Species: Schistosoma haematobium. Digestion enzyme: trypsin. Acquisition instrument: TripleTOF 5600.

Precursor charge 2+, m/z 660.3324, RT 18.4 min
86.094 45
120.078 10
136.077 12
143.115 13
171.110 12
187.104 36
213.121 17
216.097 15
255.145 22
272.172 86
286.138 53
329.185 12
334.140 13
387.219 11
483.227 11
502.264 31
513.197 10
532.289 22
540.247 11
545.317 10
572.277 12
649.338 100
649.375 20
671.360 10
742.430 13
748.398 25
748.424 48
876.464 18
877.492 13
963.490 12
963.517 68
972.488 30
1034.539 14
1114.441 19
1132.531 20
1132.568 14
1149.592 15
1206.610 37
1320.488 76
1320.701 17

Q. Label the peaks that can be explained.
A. y5 (649.338); y2 (272.172); b3 (286.138); imm(L/I) (86.094); y4 (502.264); y6 (748.398); y2-NH3 (255.145); y10-NH3 (1132.531); y7 (876.464); int. SQ (216.097); y9 (1034.539); a2 (143.115); b2 (171.110); b6 (572.277); y8 (963.490); imm(F) (120.078)

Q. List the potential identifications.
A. IGDASQVFTEPR
Assignment confidence: 90%

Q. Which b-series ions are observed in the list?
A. b2, b3 and b6.

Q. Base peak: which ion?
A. Assignment for m/z 649.338: y5, i.e. the last 5 residues (FTEPR), charge 1+.

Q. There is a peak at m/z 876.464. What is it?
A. Peak m/z 876.464 -> y7: the last 7 residues (QVFTEPR), charge 1+.